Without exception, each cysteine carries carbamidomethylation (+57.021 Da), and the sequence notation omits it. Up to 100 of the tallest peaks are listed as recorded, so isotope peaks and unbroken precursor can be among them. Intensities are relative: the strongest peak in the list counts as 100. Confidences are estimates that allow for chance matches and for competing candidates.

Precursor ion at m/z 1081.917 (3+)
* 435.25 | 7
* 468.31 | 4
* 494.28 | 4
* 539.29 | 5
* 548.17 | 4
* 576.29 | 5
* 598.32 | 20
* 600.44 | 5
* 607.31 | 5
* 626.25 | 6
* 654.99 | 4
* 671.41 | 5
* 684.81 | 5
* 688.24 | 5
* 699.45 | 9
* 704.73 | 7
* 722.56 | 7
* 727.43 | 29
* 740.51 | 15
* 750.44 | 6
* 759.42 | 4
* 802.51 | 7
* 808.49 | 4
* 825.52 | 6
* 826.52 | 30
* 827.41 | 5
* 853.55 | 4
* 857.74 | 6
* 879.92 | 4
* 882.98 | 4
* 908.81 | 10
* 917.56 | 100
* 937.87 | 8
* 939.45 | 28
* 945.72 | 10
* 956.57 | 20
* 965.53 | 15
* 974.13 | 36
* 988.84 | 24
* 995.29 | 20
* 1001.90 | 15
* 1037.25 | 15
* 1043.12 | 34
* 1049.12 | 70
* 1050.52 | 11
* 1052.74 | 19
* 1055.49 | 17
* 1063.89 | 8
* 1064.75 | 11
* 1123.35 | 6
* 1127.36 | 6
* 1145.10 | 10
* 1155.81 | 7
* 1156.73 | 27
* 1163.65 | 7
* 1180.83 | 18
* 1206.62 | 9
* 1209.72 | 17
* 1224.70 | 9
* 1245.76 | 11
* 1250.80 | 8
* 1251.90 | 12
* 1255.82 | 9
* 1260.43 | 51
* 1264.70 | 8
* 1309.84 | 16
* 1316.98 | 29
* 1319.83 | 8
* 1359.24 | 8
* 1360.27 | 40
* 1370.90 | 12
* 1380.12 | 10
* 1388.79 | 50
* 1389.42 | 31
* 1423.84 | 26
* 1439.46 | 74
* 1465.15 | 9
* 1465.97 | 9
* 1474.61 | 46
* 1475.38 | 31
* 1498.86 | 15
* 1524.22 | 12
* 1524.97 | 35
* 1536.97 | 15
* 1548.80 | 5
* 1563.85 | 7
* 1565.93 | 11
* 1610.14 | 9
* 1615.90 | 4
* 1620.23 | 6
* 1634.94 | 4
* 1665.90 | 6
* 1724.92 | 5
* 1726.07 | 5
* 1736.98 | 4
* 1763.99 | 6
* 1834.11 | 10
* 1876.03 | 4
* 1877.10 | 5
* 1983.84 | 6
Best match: VPVATGSLTELTVVLEK[+8.0142]QDVTVEQVNEAMK[+8.0142] (prob. 99%)
Modifications: a heavy SILAC label on K17 and a heavy SILAC label on K30
Chemical formula: C128[13C]12H239N31[15N]4O49S
Neutral mass: 3242.729 Da
Residues the ladder does not order: E10-V13, E23-Q24, N26-K30
Annotated peaks: 1439.46 = y26 2+, 1049.12 = y29 3+, 1260.43 = y22 2+, 1388.79 = y25 2+, 1474.61 = y27 2+, 1360.27 = y24 2+, 826.52 = b9, 1316.98 = y23 2+, 939.45 = y8-NH3 or y16 2+, 1156.73 = y10, 988.84 = y17 2+, 995.29 = b19 2+, 956.57 = y8, 1055.49 = y9, 1498.86 = y13, 1370.90 = y12 or b26-H2O 2+, 1524.22 = y28 2+, 1050.52 = b11-H2O, 1145.10 = y20 2+ or b22 2+, 1380.12 = b26 2+ or y25-H2O 2+, 1465.97 = y27-H2O 2+, 699.45 = y6, 1610.14 = b16, 1255.82 = y11, 937.87 = b18 2+, 1250.80 = b13-H2O, 1563.85 = y29-H2O 2+, 1763.99 = y15, 1877.10 = y16, 600.44 = y5, 1634.94 = y14, 808.49 = b9-H2O

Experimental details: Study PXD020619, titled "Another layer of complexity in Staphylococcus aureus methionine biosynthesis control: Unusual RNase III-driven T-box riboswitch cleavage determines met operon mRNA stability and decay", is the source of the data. Biological source: Staphylococcus aureus subsp. aureus str. Newman. The sample: strain: Newman; material: cells; medium: chemically defined medium without methionine; treatment: methionine addition after methionine deprivation; dose: 10 mM methionine. Digestion protease: trypsin. The fragment scans are low resolution (about ±0.5 m/z).